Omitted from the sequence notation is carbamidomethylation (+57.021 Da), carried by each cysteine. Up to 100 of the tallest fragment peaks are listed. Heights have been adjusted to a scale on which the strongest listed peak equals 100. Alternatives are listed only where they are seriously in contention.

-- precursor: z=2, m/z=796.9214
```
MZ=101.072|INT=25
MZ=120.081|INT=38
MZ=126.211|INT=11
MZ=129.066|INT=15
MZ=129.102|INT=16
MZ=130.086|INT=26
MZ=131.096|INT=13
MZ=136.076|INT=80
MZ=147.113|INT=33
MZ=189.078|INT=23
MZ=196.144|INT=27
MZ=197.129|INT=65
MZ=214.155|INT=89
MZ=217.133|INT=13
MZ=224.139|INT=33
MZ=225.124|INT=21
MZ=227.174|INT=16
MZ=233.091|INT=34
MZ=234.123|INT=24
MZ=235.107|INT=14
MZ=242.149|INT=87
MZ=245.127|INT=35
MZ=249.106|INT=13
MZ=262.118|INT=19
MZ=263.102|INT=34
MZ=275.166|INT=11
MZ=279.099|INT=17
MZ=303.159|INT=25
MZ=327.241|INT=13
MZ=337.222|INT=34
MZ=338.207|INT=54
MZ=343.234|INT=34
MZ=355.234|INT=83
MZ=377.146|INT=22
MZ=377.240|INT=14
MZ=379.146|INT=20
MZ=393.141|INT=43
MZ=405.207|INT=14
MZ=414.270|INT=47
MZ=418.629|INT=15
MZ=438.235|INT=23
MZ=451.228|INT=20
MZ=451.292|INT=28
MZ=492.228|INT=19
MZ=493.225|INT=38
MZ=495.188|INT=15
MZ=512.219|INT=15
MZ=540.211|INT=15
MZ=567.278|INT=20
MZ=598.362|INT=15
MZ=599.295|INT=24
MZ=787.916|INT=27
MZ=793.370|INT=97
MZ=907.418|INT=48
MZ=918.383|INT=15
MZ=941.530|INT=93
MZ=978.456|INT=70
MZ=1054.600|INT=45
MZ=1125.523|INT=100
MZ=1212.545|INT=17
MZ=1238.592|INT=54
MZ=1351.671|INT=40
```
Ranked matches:
* QLLLFANPEEYQK (very strong, 99%)
Molecular formula: C74H113N17O22
Monoisotopic mass: 1591.8246 Da
Precursor error: +2.3 ppm
Intensity explained: 57%
Protein: Protein disulfide-isomerase (LOC112275022, A0A2K1IN50)
Protein positions: 296-308
Species: Physcomitrium patens
Labelled peaks: {"y1": 147.11, "y2": 275.17, "y3": 438.24, "y4": 567.28, "y6": 793.37, "y7": 907.42, "y8": 978.46, "y9": 1125.52, "y10": 1238.59, "y11": 1351.67, "b2": 242.15, "b3": 355.23, "y1-H2O": 129.10, "y1-NH3": 130.09, "b2-H2O": 224.14, "b2-NH3": 225.12, "b3-H2O": 337.22, "b3-NH3": 338.21, "b4-NH3": 451.29, "b5-NH3": 598.36, "a1": 101.07, "a2": 214.16, "a3": 327.24, "precursor-H2O 2+": 787.92, "int(LL)": 227.17, "F immonium": 120.08, "Y immonium": 136.08}

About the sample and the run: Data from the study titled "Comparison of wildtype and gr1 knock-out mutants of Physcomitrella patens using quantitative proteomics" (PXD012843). Organism of origin: Physcomitrium patens. 15N metabolic labelling of protonema, mill homogenisation, SDS extraction, FASP tryptic digestion; nanoLC C18 50 cm gradient on Q Exactive Plus, positive mode, top-12 HCD data-dependent acquisition. Conditions of this sample: material: protonema; treatment: low light; mixed genotypes: wild type background (plastid roGFP2 sensor line) and gr1 knockout. The digesting enzyme was trypsin. Fragmentation: HCD.